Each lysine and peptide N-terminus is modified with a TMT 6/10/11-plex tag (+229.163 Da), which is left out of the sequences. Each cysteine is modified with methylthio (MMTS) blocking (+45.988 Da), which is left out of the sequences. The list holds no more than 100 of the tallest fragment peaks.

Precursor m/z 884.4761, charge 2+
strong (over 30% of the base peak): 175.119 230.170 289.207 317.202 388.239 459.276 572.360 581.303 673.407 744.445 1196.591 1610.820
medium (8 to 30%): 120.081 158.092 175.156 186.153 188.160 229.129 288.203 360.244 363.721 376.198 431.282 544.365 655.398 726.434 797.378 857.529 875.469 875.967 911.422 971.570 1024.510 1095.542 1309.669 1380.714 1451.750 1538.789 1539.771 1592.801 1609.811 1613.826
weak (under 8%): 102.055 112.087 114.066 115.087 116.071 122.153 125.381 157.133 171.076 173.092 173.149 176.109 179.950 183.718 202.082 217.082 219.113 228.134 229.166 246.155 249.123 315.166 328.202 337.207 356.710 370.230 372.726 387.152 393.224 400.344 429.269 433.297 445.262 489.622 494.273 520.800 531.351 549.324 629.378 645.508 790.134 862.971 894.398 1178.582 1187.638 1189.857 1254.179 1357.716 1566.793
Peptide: SAAITALNSESTFAR
P(correct): 0.99
Next best: none close
Molecular formula: C73[13C]4H127N20[15N]O26
Calculated mass: 1766.9366 Da
Protein match: Citrate synthase (CS, A0A5F9DU85)
Residues: 169-183
Neutral mass: 1766.938 Da
Peptide ends: one end was not made by the enzyme
Order taken from the database: S9-E10
Peak annotations: 102.06 = imm E; 112.09 = imm R-NH3; 120.08 = imm F; 158.09 = y1-NH3; 173.09 = internal TA; 175.12 = y1; 202.08 = internal NS; 217.08 = internal SE; 219.11 = internal FA; 228.13 = internal LN; 229.13 = y2-NH3; 230.17 = whole tag; 246.16 = y2; 249.12 = internal TF; 289.21 = a1; 315.17 = internal LNS; 317.20 = b1; 360.24 = a2; 370.23 = b2-H2O; 376.20 = y3-NH3; 388.24 = b2; 393.22 = y3; 431.28 = a3; 459.28 = b3; 494.27 = y4; 544.37 = a4; 572.36 = b4; 581.30 = y5; 655.40 = b5-H2O; 673.41 = b5; 726.43 = b6-H2O; 744.45 = b6; 797.38 = y7; 857.53 = b7; 875.47 = prec-H2O++; 875.97 = prec-NH3++; 894.40 = y8-NH3; 911.42 = y8; 971.57 = b8; 1024.51 = y9; 1095.54 = y10; 1178.58 = y11-H2O; 1187.64 = b10; 1196.59 = y11; 1309.67 = y12; 1357.72 = b12-H2O; 1380.71 = y13; 1451.75 = y14

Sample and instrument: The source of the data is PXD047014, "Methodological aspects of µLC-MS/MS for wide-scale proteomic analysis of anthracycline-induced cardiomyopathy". The origin of the sample is Oryctolagus cuniculus. Conditions of this sample: strain: New Zealand White; material: left ventricular myocardium; tmt channels: daunorubicin-treated and saline control, 3 animals each. Protease for the digest: trypsin. Mass spectrometer Q Exactive, fragmentation HCD.